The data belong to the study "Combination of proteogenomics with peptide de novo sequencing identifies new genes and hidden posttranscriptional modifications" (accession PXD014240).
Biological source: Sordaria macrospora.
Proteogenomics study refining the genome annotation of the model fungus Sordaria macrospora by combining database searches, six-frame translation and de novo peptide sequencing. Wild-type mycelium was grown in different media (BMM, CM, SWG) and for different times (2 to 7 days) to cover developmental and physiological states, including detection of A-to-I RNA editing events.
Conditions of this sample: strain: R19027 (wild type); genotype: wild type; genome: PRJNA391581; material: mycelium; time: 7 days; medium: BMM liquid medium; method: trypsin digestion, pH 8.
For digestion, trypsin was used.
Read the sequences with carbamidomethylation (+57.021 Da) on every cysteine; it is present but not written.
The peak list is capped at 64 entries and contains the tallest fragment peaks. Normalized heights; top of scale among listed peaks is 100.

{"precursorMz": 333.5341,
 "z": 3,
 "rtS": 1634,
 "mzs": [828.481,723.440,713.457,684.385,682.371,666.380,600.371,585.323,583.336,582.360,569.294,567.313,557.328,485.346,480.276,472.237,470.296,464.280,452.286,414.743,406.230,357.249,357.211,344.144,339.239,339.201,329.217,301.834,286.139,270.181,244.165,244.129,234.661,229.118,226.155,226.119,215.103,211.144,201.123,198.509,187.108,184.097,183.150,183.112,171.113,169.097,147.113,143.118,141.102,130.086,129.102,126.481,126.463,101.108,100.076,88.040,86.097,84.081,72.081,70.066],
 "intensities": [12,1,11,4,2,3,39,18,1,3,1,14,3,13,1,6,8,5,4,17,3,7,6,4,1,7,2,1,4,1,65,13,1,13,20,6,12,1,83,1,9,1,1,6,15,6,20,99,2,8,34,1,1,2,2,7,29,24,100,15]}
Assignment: AVDLDKLPK - high
Protein: Uncharacterized protein (SMACR_02079, A0A8S8ZK81); Protein's organism: Sordaria macrospora
Fragment ions:
m/z 70.066: imm. P
m/z 72.081: imm. V
m/z 84.081: imm. K-NH3
m/z 86.097: imm. L/I
m/z 88.040: imm. D
m/z 101.108: imm. K
m/z 129.102: y1-H2O
m/z 130.086: y1-NH3
m/z 143.118: a2
m/z 147.113: y1
m/z 171.113: b2
m/z 183.150: internal LP-CO
m/z 187.108: internal VD-CO
m/z 201.123: internal DL-CO
m/z 211.144: internal LP
m/z 215.103: internal VD
m/z 226.155: y2-H2O
m/z 229.118: internal DL
m/z 234.661: y4-NH3²⁺
m/z 244.129: internal DK
m/z 244.165: y2
m/z 286.139: b3
m/z 339.239: y3-H2O
m/z 344.144: internal DLD
m/z 357.211: internal LDK
m/z 357.249: y3
m/z 406.230: y7-NH3²⁺
m/z 414.743: y7²⁺
m/z 464.280: y8²⁺
m/z 470.296: internal LDKL
m/z 472.237: internal DLDK
m/z 485.346: y4
m/z 582.360: y5-H2O
m/z 583.336: y5-NH3
m/z 600.371: y5
m/z 713.457: y6
m/z 828.481: y7